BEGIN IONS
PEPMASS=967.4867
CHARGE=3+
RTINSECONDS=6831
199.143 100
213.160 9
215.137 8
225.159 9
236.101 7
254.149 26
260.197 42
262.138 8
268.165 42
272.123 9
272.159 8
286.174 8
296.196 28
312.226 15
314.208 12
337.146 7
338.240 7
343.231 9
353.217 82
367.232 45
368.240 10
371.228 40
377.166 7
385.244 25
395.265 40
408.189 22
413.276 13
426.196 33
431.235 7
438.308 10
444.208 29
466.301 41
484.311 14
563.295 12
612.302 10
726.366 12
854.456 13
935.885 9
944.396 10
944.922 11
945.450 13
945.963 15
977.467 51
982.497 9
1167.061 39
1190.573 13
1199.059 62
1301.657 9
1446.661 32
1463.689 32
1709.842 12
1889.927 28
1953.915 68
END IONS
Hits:
#1 VVITAPSSTAPMFVMGVNEDKYTSDLK [probable, 90%]
Chemical formula: C128H206N30O42S2
Calculated monoisotopic mass: 2899.4347 Da
Share of listed intensity explained: 37%
Protein: Glyceraldehyde-3-phosphate dehydrogenase (TDH3, A6ZUK2)
Taxon: Saccharomyces cerevisiae
Observed mass: 2899.438 Da
Fragment matches: 199.143 (b2) | 260.197 (y2) | 268.165 (internal-ITA-H2O) | 466.301 (b5-H2O) | 395.265 (b4-H2O) | 444.208 (internal-PSSTA) | 296.196 (internal-VIT-H2O) | 385.244 (internal-VITA) | 312.226 (b3) | 484.311 (b5) | 413.276 (b4) | 854.456 (y7) | 726.366 (y6) | 314.208 (internal-VIT) | 563.295 (y5) | 272.123 (internal-PSS) | 286.174 (internal-ITA)

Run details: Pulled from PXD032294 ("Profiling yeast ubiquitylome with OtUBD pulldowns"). Organism of origin: Saccharomyces cerevisiae. The digestion used trypsin. For these measurements the instrument was Q Exactive.